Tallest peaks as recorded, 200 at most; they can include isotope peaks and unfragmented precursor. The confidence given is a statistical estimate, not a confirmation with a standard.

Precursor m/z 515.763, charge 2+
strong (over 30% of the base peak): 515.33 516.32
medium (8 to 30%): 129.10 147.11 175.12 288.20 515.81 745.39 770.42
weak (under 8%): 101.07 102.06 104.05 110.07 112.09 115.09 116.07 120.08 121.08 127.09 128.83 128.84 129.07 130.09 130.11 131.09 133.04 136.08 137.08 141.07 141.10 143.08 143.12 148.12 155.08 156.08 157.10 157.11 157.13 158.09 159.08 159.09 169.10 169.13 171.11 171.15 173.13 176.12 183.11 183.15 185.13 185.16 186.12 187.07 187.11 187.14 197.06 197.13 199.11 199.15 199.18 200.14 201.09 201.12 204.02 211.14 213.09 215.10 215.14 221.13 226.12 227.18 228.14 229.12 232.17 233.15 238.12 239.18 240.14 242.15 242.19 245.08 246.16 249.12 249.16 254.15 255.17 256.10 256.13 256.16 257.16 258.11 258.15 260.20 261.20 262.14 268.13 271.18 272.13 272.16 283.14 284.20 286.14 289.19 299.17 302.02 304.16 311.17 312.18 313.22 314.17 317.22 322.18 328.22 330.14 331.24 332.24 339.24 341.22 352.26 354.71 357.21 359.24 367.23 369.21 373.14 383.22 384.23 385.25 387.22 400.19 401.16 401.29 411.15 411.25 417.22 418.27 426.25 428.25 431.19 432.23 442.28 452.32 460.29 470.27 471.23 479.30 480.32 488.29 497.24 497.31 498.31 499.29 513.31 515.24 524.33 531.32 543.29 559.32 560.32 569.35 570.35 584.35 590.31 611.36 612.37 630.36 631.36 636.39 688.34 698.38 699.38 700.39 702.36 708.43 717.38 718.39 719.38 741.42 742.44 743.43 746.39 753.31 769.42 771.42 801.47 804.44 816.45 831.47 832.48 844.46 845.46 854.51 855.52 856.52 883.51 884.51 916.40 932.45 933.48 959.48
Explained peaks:
- imm(R-NH3), 112.09
- y1-H2O, 157.11
- y1-NH3, 158.09
- a2, 159.08
- y1, 175.12
- y1 isotope, 176.12
- b2, 187.07
- y2, 246.16
- int. DAA, 258.11
- a3, 258.15
- b3-H2O, 268.13
- b3, 286.14
- int. AT[Formyl]L, 314.17
- y3, 359.24
- b4, 401.16
- y4-H2O, 470.27
- y4, 488.29
- y5, 559.32
- y5 isotope, 560.32
- y6, 630.36
- y6 isotope, 631.36
- y7, 745.39
- y7 isotope, 746.39
- y8, 844.46
- y8 isotope, 845.46
- y9, 959.48
Best match: ADVDAAT[Formyl]LAR
Probability: 85%
Close rivals: none in contention
Molecular formula: C42H71N13O17; Calculated mass: 1029.5091 Da; Share of listed intensity explained: 14%; Organism: Homo sapiens

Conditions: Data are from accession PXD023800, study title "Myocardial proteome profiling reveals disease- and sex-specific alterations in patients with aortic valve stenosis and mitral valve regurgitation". The biological material was derived from Homo sapiens. Sample details: run type: pooled QC; method: Q Exactive HF-X, label-free data-dependent acquisition, unfractionated. Proteins were digested with trypsin. Acquired with HCD fragmentation.